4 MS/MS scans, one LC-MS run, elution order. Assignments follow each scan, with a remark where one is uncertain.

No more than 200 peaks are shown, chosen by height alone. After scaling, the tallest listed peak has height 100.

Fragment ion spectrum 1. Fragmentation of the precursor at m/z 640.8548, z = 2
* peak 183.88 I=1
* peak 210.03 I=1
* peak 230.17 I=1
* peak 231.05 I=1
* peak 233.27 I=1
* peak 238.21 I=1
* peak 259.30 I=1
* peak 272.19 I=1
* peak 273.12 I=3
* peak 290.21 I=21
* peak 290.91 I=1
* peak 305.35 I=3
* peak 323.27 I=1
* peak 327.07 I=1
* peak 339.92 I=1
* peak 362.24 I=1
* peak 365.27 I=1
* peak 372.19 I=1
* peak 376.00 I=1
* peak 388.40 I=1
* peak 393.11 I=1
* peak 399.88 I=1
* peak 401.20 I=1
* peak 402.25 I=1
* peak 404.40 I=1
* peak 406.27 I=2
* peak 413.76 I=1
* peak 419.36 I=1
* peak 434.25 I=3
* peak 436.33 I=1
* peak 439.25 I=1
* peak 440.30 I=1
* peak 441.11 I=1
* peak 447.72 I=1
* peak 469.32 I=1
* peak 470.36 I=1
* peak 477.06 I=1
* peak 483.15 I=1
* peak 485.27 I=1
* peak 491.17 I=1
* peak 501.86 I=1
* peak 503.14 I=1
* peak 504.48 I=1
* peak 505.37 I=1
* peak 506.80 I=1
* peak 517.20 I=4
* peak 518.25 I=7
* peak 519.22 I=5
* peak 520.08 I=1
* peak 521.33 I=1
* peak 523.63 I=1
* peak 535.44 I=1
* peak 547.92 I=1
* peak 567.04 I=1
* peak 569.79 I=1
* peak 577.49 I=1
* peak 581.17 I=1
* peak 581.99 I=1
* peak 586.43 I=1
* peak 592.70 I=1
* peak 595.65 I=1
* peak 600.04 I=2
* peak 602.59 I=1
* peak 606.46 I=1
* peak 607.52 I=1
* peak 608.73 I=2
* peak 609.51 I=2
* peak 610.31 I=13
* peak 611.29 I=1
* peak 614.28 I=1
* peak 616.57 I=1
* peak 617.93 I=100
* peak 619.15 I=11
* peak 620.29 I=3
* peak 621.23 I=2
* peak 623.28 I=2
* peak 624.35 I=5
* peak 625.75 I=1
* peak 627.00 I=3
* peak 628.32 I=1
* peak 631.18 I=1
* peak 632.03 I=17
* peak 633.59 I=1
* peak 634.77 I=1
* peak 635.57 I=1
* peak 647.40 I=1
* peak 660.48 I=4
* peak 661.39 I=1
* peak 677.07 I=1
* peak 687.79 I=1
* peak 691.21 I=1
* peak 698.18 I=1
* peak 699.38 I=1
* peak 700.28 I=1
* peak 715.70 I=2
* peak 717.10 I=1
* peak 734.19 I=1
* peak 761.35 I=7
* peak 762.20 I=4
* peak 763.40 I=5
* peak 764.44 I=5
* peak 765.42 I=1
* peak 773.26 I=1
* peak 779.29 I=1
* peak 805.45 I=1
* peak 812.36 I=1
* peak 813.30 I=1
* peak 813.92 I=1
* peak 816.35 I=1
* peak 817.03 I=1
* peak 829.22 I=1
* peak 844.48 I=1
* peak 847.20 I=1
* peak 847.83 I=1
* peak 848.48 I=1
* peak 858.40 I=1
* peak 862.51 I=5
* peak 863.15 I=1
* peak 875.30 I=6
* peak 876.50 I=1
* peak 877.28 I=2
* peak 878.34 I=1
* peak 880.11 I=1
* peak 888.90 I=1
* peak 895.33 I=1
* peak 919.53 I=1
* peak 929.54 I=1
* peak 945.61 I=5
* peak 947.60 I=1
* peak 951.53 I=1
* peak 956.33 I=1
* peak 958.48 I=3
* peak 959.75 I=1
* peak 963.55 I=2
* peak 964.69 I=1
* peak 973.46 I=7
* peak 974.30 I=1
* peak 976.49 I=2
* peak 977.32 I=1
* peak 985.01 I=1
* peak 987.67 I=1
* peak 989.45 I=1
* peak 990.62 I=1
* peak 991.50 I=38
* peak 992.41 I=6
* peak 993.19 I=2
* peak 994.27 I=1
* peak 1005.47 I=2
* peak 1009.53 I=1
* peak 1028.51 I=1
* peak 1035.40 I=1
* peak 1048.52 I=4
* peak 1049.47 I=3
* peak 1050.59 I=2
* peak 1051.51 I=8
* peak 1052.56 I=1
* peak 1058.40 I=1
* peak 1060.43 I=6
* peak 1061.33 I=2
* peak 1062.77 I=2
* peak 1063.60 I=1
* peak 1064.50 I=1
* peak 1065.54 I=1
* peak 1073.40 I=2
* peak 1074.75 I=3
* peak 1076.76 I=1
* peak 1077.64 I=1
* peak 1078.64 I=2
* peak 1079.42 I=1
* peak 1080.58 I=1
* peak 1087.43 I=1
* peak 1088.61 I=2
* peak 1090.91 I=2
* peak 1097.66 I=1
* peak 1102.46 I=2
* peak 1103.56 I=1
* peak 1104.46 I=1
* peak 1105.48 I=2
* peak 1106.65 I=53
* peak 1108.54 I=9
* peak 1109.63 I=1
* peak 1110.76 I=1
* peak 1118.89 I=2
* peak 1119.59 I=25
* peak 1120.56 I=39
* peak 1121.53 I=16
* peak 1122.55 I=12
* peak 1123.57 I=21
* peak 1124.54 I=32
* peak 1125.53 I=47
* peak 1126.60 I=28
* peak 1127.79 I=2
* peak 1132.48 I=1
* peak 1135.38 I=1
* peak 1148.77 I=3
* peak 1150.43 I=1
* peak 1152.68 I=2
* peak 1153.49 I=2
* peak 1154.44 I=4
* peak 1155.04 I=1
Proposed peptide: no confident match

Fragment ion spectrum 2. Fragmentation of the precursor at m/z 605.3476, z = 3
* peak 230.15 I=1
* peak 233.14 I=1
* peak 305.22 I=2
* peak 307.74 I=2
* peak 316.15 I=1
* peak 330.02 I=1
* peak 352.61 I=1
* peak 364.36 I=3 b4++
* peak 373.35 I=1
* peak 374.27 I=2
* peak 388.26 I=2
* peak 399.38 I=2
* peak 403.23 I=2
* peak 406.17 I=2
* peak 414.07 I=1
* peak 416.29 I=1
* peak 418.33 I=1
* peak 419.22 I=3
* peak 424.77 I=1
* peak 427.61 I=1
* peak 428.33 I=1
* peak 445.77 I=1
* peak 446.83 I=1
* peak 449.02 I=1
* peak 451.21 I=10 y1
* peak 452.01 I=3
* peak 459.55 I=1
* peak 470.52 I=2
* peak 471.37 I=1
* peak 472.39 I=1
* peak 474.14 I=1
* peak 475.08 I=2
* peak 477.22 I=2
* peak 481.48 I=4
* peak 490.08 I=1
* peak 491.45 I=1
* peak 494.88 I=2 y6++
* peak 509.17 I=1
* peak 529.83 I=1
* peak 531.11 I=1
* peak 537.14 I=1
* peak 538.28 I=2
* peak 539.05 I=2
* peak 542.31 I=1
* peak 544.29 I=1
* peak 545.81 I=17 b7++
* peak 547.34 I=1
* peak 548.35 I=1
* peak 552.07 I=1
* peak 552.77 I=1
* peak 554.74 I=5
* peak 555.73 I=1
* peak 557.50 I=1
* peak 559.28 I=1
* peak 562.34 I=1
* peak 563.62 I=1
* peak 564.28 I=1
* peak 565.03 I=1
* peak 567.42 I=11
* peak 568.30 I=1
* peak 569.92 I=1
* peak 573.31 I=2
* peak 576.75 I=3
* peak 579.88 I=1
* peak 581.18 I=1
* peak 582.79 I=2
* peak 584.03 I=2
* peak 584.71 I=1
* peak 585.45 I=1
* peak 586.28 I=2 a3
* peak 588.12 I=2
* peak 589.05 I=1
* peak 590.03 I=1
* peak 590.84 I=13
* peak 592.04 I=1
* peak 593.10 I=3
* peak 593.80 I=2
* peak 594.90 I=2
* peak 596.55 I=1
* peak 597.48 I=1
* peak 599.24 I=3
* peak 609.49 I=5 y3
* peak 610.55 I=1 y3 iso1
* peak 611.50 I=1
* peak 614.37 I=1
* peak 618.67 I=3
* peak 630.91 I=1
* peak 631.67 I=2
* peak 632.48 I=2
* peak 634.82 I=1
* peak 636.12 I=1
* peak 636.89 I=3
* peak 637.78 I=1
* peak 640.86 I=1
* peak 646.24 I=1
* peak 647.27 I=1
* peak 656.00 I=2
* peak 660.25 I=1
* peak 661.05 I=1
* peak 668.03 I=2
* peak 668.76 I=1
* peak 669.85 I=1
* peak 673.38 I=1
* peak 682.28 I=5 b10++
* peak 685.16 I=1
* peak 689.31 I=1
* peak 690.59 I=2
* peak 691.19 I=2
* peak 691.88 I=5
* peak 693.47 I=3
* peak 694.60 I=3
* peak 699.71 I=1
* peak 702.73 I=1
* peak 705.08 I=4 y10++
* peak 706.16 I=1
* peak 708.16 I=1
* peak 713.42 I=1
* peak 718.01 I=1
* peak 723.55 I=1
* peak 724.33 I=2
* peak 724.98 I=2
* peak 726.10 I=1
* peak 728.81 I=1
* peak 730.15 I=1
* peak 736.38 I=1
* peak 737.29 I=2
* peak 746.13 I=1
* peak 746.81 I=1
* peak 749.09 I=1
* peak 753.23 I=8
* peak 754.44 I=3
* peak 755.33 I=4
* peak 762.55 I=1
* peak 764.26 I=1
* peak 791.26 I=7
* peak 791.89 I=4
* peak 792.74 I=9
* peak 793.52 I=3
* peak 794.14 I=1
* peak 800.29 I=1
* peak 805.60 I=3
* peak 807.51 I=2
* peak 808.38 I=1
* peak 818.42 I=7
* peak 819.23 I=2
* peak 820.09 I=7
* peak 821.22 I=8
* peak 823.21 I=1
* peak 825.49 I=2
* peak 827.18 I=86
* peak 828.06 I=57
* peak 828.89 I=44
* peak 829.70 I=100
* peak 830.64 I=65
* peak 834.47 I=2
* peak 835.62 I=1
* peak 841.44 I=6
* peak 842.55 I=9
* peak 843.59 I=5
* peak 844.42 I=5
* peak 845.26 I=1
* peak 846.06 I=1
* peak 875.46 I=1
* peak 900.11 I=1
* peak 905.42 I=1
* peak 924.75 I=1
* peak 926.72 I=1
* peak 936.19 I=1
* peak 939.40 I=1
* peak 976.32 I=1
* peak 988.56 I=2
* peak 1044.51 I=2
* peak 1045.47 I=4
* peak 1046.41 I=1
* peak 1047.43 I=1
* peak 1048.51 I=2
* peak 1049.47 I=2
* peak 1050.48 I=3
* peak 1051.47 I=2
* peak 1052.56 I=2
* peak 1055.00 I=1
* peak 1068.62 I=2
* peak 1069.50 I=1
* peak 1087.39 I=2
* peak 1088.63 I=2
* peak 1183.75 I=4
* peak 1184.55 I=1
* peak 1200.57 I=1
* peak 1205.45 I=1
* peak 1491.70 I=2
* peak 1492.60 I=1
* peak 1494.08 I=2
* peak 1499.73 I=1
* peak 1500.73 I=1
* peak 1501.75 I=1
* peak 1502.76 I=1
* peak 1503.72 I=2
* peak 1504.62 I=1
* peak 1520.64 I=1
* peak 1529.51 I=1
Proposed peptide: (+304.21)-TAHIVLEDGTK(+304.21), carrying a sodium ion in place of a proton (+21.982 Da) at an undetermined site, tentative, 40%; another sequence or form, tentative, 60%

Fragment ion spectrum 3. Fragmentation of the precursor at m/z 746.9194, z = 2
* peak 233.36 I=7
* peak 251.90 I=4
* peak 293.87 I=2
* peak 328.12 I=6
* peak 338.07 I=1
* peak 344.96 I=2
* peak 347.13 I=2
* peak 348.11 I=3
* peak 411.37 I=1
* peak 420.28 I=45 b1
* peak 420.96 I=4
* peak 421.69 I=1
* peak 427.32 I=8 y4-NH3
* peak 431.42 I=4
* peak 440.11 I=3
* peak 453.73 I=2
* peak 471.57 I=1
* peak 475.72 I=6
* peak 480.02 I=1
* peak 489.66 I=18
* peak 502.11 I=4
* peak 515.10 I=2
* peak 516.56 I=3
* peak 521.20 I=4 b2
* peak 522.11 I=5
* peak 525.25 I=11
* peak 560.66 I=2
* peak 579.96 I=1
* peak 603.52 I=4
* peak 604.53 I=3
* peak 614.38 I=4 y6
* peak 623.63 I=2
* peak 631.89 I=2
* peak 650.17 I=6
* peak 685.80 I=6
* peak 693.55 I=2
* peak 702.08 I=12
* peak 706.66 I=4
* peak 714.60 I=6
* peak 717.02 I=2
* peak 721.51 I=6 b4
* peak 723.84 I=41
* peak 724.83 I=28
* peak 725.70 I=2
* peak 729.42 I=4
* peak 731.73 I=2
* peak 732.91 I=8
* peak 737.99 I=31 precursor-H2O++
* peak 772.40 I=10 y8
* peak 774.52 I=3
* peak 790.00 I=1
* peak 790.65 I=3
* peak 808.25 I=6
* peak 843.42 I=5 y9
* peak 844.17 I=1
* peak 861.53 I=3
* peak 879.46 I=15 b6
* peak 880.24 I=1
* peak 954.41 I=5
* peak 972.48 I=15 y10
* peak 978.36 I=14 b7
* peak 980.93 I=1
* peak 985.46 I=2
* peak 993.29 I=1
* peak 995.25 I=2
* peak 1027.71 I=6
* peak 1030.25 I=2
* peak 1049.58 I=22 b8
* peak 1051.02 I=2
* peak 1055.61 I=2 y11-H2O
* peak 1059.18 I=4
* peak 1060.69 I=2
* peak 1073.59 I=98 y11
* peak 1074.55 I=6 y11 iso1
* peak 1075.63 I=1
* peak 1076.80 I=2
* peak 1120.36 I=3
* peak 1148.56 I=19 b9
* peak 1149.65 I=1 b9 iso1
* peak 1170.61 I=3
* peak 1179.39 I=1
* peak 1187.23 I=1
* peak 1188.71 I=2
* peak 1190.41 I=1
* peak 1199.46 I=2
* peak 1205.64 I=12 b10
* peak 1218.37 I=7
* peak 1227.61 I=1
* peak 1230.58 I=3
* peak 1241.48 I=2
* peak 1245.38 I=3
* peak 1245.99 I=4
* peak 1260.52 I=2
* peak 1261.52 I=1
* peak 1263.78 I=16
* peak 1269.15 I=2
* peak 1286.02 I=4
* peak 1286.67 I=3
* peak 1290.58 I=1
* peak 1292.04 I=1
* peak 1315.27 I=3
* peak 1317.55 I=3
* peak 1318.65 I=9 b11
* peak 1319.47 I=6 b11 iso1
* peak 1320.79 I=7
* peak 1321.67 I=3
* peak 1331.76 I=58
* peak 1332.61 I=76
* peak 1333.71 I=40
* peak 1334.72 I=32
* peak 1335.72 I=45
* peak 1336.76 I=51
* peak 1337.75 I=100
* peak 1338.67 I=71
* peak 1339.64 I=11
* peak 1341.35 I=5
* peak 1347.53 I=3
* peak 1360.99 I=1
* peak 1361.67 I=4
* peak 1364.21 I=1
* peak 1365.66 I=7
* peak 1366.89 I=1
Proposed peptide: (+304.21)-DTT(+27.99)ASAVAVGLR, fairly confident, 90%
Formula: C57[13C]7H110N16[15N]2O22
Theoretical neutral mass: 1491.8218 Da
Share of listed intensity explained: 28%
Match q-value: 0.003

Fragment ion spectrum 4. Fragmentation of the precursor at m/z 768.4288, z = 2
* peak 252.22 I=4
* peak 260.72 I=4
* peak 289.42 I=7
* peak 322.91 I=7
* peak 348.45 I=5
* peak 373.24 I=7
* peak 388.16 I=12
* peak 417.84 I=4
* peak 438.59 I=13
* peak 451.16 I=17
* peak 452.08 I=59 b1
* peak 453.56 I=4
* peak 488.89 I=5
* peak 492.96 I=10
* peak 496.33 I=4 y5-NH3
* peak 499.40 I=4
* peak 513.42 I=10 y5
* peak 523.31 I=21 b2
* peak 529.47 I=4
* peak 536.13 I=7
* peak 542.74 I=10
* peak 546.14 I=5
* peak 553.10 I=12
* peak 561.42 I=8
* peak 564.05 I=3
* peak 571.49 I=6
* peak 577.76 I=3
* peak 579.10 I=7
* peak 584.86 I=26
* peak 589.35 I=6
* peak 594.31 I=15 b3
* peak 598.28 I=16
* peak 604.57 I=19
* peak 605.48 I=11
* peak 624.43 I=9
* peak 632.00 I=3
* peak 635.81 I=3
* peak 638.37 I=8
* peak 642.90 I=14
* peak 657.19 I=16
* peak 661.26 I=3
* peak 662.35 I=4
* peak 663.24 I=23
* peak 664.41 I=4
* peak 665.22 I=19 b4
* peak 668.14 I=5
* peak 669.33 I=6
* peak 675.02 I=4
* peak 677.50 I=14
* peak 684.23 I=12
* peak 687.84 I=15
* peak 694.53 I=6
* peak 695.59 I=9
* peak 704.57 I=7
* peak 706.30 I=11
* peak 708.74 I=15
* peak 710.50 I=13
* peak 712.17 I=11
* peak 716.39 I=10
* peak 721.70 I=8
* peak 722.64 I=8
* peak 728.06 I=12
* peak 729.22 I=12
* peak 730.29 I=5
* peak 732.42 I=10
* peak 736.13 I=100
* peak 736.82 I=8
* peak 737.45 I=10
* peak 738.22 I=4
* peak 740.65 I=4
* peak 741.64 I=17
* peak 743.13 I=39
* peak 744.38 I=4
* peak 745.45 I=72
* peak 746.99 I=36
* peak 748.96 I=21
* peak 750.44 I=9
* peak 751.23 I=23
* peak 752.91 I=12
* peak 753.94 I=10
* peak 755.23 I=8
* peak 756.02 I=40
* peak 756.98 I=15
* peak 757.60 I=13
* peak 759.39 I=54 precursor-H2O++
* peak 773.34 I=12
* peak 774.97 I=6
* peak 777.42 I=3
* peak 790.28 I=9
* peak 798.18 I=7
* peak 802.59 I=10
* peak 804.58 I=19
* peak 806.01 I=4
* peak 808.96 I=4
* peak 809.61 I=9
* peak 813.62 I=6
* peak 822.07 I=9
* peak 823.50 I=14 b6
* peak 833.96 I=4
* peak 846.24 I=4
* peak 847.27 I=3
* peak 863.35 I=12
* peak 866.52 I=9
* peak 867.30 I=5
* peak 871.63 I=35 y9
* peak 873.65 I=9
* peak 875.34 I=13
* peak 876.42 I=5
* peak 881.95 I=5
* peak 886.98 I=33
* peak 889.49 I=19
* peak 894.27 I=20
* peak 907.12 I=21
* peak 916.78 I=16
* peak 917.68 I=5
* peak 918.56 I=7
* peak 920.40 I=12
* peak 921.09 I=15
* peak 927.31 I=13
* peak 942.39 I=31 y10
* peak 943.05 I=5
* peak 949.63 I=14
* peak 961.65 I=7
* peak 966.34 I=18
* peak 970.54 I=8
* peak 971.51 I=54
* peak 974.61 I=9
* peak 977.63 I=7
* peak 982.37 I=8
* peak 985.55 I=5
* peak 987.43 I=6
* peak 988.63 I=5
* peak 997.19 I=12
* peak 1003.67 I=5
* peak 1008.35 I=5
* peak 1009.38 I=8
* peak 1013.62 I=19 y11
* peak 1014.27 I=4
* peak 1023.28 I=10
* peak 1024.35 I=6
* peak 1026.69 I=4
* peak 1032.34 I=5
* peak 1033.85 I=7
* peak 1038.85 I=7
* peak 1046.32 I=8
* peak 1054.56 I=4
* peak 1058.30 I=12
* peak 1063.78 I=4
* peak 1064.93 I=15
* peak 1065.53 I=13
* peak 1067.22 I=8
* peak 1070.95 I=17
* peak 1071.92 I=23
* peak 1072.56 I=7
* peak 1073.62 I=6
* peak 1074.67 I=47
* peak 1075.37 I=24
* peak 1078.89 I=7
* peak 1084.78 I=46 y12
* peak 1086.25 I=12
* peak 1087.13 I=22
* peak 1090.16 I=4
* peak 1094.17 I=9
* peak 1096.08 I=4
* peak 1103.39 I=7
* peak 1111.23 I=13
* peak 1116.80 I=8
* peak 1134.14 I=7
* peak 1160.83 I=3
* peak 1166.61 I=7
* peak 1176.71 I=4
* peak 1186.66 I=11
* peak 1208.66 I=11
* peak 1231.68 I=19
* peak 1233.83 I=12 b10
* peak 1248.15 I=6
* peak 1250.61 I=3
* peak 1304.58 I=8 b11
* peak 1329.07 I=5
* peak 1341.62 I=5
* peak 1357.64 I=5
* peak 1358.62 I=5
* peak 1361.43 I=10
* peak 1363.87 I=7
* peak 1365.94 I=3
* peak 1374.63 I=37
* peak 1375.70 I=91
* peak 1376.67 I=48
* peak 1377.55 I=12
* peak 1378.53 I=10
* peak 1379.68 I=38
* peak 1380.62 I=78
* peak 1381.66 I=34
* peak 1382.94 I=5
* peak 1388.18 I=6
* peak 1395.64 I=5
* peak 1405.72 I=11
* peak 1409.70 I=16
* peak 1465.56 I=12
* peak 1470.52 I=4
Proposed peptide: (+304.21)-FAAATGAT(+27.99)PIAGR, tentative, 40%; another sequence or form, tentative, 60%

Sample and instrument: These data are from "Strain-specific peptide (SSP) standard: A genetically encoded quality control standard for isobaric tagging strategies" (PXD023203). Source species: Mus musculus. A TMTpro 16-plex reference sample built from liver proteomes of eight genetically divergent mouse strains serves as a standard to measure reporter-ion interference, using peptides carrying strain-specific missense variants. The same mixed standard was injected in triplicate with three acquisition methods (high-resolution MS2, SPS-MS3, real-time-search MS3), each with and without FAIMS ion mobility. Sample details: material: liver; mixed channels: liver from 8 mouse strains (129S1/SvImJ, A/J, C57BL/6J, CAST/EiJ, NOD/ShiLtJ, NZO/HlLtJ, PWK/PhJ, WSB/EiJ). Enzymatic digestion was performed using trypsin. MS2 spectra: CID, acquired on Orbitrap Eclipse. Low-resolution MS/MS; allow 0.5 m/z on fragment masses.